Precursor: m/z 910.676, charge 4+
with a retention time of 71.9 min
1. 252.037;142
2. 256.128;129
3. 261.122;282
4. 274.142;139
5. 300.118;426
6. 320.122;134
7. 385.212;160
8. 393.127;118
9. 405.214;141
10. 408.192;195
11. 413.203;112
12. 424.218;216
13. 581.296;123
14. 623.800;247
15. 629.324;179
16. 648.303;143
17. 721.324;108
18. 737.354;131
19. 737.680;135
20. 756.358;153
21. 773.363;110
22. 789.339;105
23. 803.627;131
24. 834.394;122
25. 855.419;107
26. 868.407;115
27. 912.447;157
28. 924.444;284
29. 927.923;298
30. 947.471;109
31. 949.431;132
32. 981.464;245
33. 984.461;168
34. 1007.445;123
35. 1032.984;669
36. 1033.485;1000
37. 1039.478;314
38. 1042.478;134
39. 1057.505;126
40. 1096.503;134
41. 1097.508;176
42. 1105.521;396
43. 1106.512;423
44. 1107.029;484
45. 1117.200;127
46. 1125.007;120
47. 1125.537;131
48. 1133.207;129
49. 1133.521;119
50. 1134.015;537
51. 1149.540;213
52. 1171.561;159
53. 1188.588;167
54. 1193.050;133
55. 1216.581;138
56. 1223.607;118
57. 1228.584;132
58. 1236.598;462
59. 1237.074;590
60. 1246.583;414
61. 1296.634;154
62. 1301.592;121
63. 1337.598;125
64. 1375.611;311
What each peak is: y3+ at 424.218; y8+ at 924.444; y15++ at 927.923; y16++ at 984.461; y19++ at 1134.015; y19+++ at 756.358; b3+ at 274.142; b6+ at 648.303; b22++ at 1301.592; y4-H2O++ at 261.122; y6-H2O+ at 721.324; y17-H2O++ at 1032.984; y17-NH3++ at 1033.485; y19-H2O++ at 1125.007; b3-H2O+ at 256.128; PSD internal at 300.118; TC[Carbamidomethyl]M internal at 393.127; FYP internal at 408.192; PSDI internal at 413.203
Sequences that fit:
  SVSLTC[Carbamidomethyl]MINGFYPSDISVEWEK[Carboxymethyl]NGKAEDNYK (20%)
  SVSLTC[Carbamidomethyl]MINGFYPSDISVEWEKNGK[Carboxymethyl]AEDNYK (15%)
The peaks do not settle the modification site.
Precursor neutral mass: 3638.675 Da

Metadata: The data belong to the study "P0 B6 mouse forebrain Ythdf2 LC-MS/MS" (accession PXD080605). The biological source of the sample is Mus musculus. Conditions of this sample: strain: C57BL/6; material: forebrain; time: postnatal day 0; genotype: wild type; treatment: Ythdf2 antibody pull-down; extract: co-immunoprecipitation, in-gel digest. Digested with trypsin. How were the spectra acquired? On Q Exactive Plus, using HCD.